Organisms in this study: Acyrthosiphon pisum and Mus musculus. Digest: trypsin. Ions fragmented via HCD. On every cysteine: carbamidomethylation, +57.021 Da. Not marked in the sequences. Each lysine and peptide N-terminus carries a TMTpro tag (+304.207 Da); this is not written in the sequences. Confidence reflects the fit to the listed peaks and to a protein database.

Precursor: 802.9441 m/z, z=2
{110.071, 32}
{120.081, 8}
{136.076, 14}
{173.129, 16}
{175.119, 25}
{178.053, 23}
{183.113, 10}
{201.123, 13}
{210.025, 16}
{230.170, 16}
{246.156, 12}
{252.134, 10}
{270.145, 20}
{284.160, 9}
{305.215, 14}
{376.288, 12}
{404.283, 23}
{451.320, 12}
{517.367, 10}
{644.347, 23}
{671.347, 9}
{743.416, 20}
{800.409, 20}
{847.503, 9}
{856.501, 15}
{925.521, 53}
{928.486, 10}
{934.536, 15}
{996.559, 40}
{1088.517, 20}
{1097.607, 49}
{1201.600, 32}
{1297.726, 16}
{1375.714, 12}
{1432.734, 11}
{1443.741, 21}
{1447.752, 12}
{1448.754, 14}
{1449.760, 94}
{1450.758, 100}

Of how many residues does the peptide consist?
12 residues in total.

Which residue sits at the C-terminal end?
Arginine, symbol R.

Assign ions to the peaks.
{"y1 +R": 175.119, "y2 +A": 246.156, "y6": 671.347, "y9 +GLS": 928.486, "y10 +C": 1088.517, "y11 +I": 1201.600, "b1 +V": 404.283, "b2 +I": 517.367, "b5 +CGL": 847.503, "b6 +S": 934.536, "a1": 376.288, "cleaved tag": 305.215}

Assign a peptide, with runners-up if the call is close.
VICGLSPQAEAR
Certainty: 0.99

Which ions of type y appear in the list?
y1, y2, y6, y9, y10 and y11.